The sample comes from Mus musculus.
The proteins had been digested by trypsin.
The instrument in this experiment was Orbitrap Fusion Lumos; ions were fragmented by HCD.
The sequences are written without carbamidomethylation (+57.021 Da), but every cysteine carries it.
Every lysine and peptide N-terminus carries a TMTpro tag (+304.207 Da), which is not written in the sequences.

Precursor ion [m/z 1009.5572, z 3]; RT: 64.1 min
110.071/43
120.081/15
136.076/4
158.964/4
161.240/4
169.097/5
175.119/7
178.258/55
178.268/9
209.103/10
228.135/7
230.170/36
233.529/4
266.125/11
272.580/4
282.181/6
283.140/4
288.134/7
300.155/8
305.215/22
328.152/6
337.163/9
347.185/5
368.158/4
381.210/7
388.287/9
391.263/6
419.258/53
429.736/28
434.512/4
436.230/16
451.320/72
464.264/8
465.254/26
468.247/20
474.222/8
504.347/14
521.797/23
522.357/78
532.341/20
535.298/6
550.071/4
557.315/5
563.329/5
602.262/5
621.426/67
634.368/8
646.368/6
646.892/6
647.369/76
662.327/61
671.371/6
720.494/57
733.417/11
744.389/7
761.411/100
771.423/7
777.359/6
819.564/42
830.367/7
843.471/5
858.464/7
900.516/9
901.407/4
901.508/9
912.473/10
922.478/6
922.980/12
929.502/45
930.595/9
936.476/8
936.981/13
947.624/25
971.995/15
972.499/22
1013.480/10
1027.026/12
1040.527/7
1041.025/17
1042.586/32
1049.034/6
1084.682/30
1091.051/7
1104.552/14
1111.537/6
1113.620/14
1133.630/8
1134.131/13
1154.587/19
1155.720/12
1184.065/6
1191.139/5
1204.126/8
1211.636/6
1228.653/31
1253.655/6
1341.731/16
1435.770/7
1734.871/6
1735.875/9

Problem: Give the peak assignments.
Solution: y1 +K (451.320) | y2 +A (522.357) | y3 +V (621.426) | y4 +V (720.494) | y5 +V (819.564) | y6 +Q (947.624) | y7 +H (1084.682) | y8 +A (1155.720) | y9 2+ +H (646.892) | y12 2+ +YTE (843.471) | y18 2+ (1133.630) | b1 +N (419.258) | b2 +I (532.341) | b3 +D (647.369) | b4 +N (761.411) | b5 +P (858.464) | b6 +A (929.502) | b7 +I (1042.586) | b8 +A (1113.620) | b9 +D (1228.653) | b10 +I (1341.731) | b14 2+ (936.476) | b15 2+ +A (971.995) | b16 2+ +H (1040.527) | b17 2+ +Q (1104.552) | y6-NH3 (930.595) | b4-NH3 (744.389) | b6-NH3 (912.473) | a1 (391.263) | a2 (504.347) | a4 (733.417) | a6 (901.508) | int(PA) (169.097) | int(HA) (209.103) | int(QV) (228.135) | int(HQ) (266.125) | int(PAI) (282.181) | int(NPA) (283.140) | int(IAD) (300.155) | int(AHQ) (337.163) | int(TEH) (368.158) | int(AHQV) (436.230) | int(HQVV) (464.264) | int(PAIAD) (468.247) | int(HAHQ) (474.222) | immonium H (110.071) | immonium Y (136.076) | intact tag (305.215) | b14 2+ isotope (936.981) | b15 2+ isotope (972.499) | y18 2+ isotope (1134.131)

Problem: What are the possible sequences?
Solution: NIDNPAIADIYTEHAHQVVVAK, very strong

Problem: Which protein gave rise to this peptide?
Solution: WD repeat-containing protein 1 (Wdr1, O88342), residues 44 to 65.

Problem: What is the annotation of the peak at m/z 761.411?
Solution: That's b4 at m/z 761.411, in other words the first 4 residues (NIDN), charge 1+.

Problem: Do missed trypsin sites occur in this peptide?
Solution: None were missed.